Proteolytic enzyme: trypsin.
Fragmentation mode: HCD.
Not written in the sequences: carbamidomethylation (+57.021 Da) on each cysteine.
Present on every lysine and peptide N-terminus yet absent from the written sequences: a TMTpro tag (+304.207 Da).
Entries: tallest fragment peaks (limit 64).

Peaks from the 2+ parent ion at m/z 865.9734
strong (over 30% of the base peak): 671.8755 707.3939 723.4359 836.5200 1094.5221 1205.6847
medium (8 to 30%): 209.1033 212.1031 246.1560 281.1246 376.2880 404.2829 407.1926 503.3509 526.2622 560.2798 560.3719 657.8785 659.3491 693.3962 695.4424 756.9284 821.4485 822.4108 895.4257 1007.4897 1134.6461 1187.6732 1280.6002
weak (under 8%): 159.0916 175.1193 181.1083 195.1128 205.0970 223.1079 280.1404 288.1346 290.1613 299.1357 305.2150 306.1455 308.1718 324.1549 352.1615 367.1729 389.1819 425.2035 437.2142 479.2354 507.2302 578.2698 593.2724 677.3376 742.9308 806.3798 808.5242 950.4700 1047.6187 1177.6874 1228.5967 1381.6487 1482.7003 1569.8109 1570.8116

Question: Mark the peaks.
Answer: 526.26 = y5, 895.43 = y9, 1228.60 = y12, 404.28 = b1, 503.35 = b2, 560.37 = b3, 723.44 = b4, 836.52 = b5, 1047.62 = b7, 1134.65 = b8, 1205.68 = b9, 671.88 = b10(2+), 707.39 = b11(2+), 756.93 = b12(2+), 821.45 = b13(2+), 1187.67 = b9-18, 376.29 = a1, 695.44 = a4, 808.52 = a5, 1177.69 = a9, 181.11 = int. AH-28, 209.10 = int. AH, 212.10 = int. PN, 280.14 = int. AHA, 281.12 = int. PNS-18, 299.14 = int. PNS, 308.17 = int. HAV, 367.17 = int. SAHA, 437.21 = int. HAVE, 507.23 = int. PNSAH, 578.27 = int. PNSAHA, 305.22 = tag ion

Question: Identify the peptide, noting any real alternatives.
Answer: VVGYLPNSAHAVEA
Conf.: secure, 99%

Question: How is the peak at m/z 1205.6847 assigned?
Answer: The ion at m/z 1205.6847 is b9, corresponding to the first 9 residues (VVGYLPNSA), charge 1+.

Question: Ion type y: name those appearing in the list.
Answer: y5, y9 and y12.

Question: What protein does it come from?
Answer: Acetoacetyl-CoA synthetase (Aacs, Q9D2R0), residues 156 to 169.